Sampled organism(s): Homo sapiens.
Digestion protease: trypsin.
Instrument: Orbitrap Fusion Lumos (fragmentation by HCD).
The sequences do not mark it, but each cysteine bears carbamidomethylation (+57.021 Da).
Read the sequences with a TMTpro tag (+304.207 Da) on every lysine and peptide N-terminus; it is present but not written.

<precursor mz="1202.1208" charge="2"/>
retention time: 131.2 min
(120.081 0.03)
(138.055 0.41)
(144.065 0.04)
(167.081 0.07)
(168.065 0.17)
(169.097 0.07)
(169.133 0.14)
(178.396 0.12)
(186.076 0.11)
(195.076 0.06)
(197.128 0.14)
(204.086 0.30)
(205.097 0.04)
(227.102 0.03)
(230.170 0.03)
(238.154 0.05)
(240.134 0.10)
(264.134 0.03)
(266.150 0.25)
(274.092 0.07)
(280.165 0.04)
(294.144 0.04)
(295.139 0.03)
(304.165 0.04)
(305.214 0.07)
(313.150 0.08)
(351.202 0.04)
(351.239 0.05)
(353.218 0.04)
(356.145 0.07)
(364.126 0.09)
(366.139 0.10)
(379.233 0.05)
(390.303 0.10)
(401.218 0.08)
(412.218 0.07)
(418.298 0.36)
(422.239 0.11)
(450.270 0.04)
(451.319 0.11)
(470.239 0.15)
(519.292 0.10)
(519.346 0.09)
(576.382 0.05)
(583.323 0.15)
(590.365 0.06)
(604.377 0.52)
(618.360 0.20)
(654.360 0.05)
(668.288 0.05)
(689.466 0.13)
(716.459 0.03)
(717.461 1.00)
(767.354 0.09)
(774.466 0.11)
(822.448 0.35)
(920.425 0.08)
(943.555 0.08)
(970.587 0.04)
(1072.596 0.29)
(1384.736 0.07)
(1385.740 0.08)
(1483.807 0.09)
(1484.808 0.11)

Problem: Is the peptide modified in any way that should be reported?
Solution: Yes, as follows: phosphorylation on S15.

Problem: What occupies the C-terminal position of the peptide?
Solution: Tryptophan, W.

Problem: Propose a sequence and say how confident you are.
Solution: IWIPEEPSQVPAALS[+79.9663]PVW
Est. probability: 99%
Other contenders: nothing close

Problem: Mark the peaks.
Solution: 717.461 b(3)+; 604.377 b(2)+; 418.298 b(1)+; 822.448 y(8)-H3PO4+; 1072.596 b(6)+; 470.239 y(4)-H3PO4+; 583.323 y(5)-H3PO4+; 197.128 int. VP; 169.133 int. VP-CO; 689.466 a(3)+; 1484.808 b(10)+ iso1; 240.134 int. PAA; 390.303 a(1)+; 364.126 int. S[+79.9663]PV; 1483.807 b(10)+; 313.150 int. PSQ; 943.555 b(5)+; 920.425 y(8)+; 401.218 y(3)+; 1385.740 b(9)+ iso1; 412.218 int. PSQV; 305.214 whole tag; 169.097 int. PA; 1384.736 b(9)+; 356.145 int. PEE; 668.288 int. PEEPSQ; 654.360 y(6)-H3PO4+; 576.382 a(2)+; 205.097 y(1)+; 304.165 y(2)+; 353.218 int. PAAL; 227.102 int. PE; 295.139 int. PSQ-H2O

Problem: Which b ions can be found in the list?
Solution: b1, b2, b3, b5, b6, b9 and b10.